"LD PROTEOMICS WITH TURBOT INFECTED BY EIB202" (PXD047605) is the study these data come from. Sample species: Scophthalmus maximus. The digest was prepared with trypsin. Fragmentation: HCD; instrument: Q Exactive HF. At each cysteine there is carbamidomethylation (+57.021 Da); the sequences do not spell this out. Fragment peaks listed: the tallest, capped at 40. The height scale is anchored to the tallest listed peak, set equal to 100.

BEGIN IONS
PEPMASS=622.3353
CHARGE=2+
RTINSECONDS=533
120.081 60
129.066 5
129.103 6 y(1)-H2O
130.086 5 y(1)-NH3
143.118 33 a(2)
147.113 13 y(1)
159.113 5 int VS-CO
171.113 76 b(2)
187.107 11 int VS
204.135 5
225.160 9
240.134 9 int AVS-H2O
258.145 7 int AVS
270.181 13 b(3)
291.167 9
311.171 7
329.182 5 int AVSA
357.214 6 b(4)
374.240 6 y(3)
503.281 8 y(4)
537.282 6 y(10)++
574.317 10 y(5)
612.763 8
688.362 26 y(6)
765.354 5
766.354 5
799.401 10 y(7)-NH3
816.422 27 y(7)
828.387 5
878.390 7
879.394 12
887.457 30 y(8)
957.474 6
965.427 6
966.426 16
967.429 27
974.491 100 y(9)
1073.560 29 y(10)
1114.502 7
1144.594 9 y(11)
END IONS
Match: VAVSAQNAEQVK
Reliability: 99%
Modifications: none; Calculated monoisotopic mass: 1242.6568 Da; Mass error: -0.6 ppm; Bonds covered: 10 of 11; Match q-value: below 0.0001; Order taken from the database: Q10-V11